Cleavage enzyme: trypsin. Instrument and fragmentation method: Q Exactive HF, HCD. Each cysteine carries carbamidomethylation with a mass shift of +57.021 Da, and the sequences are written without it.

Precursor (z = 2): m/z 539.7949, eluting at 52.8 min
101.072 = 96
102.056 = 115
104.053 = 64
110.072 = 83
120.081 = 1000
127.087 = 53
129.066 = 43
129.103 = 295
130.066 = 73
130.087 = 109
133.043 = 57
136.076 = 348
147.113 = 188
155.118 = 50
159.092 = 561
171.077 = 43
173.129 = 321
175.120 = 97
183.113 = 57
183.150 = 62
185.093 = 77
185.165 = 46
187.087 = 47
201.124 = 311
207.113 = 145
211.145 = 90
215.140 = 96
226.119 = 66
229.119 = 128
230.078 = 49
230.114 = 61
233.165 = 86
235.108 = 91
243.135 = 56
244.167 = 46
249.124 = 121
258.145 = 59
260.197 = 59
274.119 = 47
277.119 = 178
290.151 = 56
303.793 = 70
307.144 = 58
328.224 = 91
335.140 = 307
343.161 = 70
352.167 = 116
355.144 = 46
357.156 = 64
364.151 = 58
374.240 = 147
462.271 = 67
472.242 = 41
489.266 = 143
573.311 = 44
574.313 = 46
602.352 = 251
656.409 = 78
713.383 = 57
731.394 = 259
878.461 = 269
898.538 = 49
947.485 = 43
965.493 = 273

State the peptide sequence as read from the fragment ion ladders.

The 2+ precursor ion, m/z 539.7949, has neutral mass 1077.575 Da.

y ions in order from the C-terminus, measured from water plus a proton (19.018):
y1 147.113: +128.095 = K
y2 260.197: +113.084 = L/I
y3 374.240: +114.043 = N
y4 489.266: +115.026 = D
y5 602.352: +113.086 = L/I
y6 731.394: +129.042 = E
y7 878.461: +147.067 = F
y8 965.493: +87.032 = S
Last y -> MH+ (whole peptide): 113.09 = L/I

With a calculated mass of 1077.571 Da, LSFEIDNLK is the matched peptide. The steps do not tell L from I, so the letters chosen there are not shown by the ladders.

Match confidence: confident, 99%
Labelled peaks: 147.11: y1 | 260.20: y2 | 374.24: y3 | 489.27: y4 | 602.35: y5 | 731.39: y6 | 878.46: y7 | 965.49: y8 | 201.12: b2 | 129.10: y1-H2O | 130.09: y1-NH3 | 472.24: y4-NH3 | 713.38: y6-H2O | 947.49: y8-H2O | 183.11: b2-H2O | 173.13: a2 | 207.11: internal-SF-CO | 215.14: internal-EI-CO | 229.12: internal-ID | 230.08: internal-DN | 235.11: internal-SF | 243.14: internal-EI | 249.12: internal-FE-CO | 277.12: internal-FE | 343.16: internal-IDN | 364.15: internal-SFE | 102.06: imm(E) | 120.08: imm(F)